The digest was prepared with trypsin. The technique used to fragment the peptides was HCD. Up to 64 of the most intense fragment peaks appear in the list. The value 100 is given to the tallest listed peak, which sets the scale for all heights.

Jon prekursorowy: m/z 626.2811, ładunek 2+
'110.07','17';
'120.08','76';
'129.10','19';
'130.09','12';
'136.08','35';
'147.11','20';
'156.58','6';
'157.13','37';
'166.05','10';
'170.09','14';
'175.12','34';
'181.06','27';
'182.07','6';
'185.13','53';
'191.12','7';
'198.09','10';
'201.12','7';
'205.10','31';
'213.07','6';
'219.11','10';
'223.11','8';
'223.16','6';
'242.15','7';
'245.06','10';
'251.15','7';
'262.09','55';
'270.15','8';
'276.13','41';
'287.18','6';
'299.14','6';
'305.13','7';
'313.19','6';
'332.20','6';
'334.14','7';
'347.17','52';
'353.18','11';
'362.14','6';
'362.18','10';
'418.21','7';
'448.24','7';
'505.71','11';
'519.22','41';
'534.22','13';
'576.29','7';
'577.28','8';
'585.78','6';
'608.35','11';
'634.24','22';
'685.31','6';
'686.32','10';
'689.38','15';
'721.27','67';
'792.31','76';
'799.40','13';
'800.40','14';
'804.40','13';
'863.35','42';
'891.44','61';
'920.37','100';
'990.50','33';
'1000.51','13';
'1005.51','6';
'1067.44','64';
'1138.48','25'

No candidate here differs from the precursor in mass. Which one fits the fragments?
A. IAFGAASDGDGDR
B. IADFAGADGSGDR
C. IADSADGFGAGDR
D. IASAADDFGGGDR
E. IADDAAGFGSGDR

Option A: IAFGAASDGDGDR. Matching b and y ions: 13 for A, 6 for B, 7 for C, 6 for D and 6 for E.

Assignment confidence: secure, 99%
Peak identities: 120.08 (immonium F), 157.13 (a2), 175.12 (y1), 185.13 (b2), 191.12 (AF-CO internal), 205.10 (FG internal), 219.11 (AF internal), 276.13 (AFG internal), 332.20 (b3), 347.17 (y3), 519.22 (y5), 534.22 (y11²⁺), 634.24 (y6), 721.27 (y7), 792.31 (y8), 863.35 (y9), 920.37 (y10), 1067.44 (y11), 1138.48 (y12)